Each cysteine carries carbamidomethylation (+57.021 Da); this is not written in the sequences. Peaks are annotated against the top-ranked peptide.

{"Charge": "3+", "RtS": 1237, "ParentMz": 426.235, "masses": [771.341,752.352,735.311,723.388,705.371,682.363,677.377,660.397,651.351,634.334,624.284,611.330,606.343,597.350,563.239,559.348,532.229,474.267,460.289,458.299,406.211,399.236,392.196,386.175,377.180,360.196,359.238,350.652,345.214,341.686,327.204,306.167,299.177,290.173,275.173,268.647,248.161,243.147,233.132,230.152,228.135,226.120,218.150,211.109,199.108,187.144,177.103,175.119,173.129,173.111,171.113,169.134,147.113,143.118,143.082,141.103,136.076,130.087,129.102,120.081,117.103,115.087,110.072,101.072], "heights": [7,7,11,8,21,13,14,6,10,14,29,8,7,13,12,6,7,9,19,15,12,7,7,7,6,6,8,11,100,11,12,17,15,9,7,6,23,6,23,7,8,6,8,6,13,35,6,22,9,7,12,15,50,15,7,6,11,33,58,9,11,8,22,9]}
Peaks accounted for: y1-H2O+ (129.102); y1-NH3+ (130.087); y1+ (147.113); y3++ (173.111); y2-H2O+ (230.152); a2+ (233.132); y2+ (248.161); y3-H2O+ (327.204); y3+ (345.214); y4+ (458.299); y5+ (559.348); y6+ (660.397)
Sequences that fit:
  M[Oxidation]INKNTTIPTK: 98%
Chemical formula: C54H97N15O18S
Calculated monoisotopic mass: 1275.6857 Da
Cleavages seen: 6 of 10
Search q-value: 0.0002
Measured neutral mass: 1275.683 Da
Stretches of unproven order: M1-N5

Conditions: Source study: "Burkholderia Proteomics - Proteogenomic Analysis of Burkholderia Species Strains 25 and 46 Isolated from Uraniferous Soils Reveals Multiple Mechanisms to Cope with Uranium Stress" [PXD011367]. Sample from Burkholderia sp. H5.7(2011). Experimental condition: strain: SRS-46; genome: SAMN08567954; material: cells; treatment: untreated (no uranium); dose: 0 µM uranium; time: 1 day; medium: 4 M medium with 0.04% yeast extract. Proteins were subjected to digestion with trypsin. Instrument = Q Exactive.